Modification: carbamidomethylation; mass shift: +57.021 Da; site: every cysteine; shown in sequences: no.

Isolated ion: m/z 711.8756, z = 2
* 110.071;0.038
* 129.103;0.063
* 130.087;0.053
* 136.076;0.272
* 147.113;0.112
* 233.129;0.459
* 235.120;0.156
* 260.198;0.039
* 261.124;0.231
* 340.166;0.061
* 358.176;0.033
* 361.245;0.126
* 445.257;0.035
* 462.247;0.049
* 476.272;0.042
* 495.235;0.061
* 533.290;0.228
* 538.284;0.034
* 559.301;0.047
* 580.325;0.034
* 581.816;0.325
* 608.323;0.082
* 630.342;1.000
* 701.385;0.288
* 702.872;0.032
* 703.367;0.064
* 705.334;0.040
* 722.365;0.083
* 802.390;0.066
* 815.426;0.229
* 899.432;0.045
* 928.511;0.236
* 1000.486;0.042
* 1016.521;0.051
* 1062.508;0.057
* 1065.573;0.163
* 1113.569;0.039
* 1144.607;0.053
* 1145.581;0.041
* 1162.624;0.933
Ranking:
- YPPHLNPQDTLK	99%
Molecular formula: C65H99N17O19 | Precursor error: +4.4 ppm | Matched intensity: 96% | Backbone bonds with an ion: 10 of 11 | Protein match: Nuclear factor 1 B-type (NFIB, O00712) | Position in protein: 389-400 | Species: Homo sapiens | Neutral mass: 1421.737 Da
Peaks accounted for: 147.113 -> y1 | 260.198 -> y2 | 361.245 -> y3 | 476.272 -> y4 | 701.385 -> y6 | 815.426 -> y7 | 928.511 -> y8 | 1065.573 -> y9 | 533.290 -> y9^2 | 1162.624 -> y10 | 581.816 -> y10^2 | 630.342 -> y11^2 | 261.124 -> b2 | 358.176 -> b3 | 495.235 -> b4 | 608.323 -> b5 | 722.365 -> b6 | 1062.508 -> b9 | 129.103 -> y1-H2O | 130.087 -> y1-NH3 | 1144.607 -> y10-H2O | 340.166 -> b3-H2O | 705.334 -> b6-NH3 | 802.390 -> b7-NH3 | 233.129 -> a2 | 580.325 -> a5 | 702.872 -> p-H2O^2 | 703.367 -> p-NH3^2 | 235.120 -> internal PH | 445.257 -> internal PPHL | 462.247 -> internal PHLN | 559.301 -> internal PPHLN | 110.071 -> immonium H | 136.076 -> immonium Y

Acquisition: The sample under study is from Homo sapiens. The peptides result from digestion with trypsin. Fragmentation was done with HCD.